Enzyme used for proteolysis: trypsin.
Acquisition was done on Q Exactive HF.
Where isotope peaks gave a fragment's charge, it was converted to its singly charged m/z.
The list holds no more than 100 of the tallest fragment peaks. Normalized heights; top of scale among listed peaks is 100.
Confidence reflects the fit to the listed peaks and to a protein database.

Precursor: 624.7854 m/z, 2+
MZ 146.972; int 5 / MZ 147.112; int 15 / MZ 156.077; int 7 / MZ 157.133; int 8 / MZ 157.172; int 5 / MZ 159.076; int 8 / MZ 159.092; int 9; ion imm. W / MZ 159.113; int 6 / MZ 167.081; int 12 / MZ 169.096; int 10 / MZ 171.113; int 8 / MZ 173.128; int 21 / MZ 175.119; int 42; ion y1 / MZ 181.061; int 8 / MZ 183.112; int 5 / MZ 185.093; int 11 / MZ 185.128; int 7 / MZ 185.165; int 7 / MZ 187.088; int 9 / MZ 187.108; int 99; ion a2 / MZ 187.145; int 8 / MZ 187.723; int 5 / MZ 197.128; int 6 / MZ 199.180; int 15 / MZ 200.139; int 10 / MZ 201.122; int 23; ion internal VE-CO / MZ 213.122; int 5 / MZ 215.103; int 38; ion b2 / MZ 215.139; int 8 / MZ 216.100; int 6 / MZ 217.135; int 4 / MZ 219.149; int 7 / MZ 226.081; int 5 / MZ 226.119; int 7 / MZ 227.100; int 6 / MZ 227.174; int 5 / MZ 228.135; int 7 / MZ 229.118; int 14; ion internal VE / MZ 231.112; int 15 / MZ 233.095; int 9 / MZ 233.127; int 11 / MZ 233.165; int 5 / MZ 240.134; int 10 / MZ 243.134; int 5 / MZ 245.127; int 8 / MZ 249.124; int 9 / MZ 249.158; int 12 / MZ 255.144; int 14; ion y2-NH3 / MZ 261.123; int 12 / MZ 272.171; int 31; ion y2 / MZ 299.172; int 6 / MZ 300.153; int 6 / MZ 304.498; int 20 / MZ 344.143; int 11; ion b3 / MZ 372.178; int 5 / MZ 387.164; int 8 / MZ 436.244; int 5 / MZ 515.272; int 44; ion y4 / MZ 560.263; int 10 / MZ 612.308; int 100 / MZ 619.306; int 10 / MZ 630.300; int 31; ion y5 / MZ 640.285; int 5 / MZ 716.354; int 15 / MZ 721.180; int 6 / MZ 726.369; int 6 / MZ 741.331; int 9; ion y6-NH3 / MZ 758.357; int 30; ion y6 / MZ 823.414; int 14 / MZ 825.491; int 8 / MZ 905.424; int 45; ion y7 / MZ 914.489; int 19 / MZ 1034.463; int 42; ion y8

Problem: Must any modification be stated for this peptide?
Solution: Nope.

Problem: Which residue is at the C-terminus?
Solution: Arginine (R).

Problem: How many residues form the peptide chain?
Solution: Its length is 10 residues.

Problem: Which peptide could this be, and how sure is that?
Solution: DVEFQDGWPR
Certainty: very high, 99%

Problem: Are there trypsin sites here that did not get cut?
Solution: There are none.

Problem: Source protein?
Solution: Signal-induced proliferation-associated 1-like protein 3 (SIPA1L3, O60292), residues 148 to 157.

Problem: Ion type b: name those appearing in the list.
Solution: b2 and b3.